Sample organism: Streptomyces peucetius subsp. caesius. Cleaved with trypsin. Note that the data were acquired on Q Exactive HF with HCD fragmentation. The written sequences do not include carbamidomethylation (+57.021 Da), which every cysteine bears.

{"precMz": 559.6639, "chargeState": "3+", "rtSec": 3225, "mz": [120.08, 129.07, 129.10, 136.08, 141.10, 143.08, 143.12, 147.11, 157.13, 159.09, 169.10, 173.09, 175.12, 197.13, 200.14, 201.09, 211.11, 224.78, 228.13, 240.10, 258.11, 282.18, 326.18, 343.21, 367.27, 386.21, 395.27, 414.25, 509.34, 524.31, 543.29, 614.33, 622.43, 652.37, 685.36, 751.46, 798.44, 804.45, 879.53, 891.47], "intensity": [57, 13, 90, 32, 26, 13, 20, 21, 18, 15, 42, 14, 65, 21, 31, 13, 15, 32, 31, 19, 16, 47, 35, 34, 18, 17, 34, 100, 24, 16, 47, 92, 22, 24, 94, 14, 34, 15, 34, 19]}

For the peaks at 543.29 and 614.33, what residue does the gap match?
gap=71.04; residue=alanine (A); residue mass=71.04

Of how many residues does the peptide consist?
16 amino acid residues.

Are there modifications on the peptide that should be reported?
No modification to report.

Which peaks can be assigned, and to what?
175.12 [y1 +R] | 343.21 [y3 +PA] | 414.25 [y4 +A] | 543.29 [y5 +E] | 614.33 [y6 +A] | 685.36 [y7 +A] | 798.44 [y8 +L] | 509.34 [b5] | 622.43 [b6 +I] | 751.46 [b7 +E] | 879.53 [b8 +Q] | 326.18 [y3-NH3] | 141.10 [PA-CO internal] | 143.08 [AA internal] | 169.10 [PA internal] | 173.09 [AE-CO internal] | 197.13 [VP internal] | 201.09 [AE internal] | 240.10 [EQ-H2O internal] | 258.11 [EQ internal] | 282.18 [PAL internal] | 395.27 [PALI internal] | 524.31 [PALIE internal] | 652.37 [PALIEQ internal]

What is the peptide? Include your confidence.
KVPALIEQLAAEAPAR - confident, 99%

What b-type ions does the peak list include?
b5, b6, b7 and b8.

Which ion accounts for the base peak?
The peak at m/z 414.25 is the ion y4, which here means the last 4 residues (APAR), charge 1+.

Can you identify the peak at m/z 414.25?
The peak at m/z 414.25 is the ion y4, which here means the last 4 residues (APAR), charge 1+.

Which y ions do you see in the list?
y1, y3, y4, y5, y6, y7 and y8.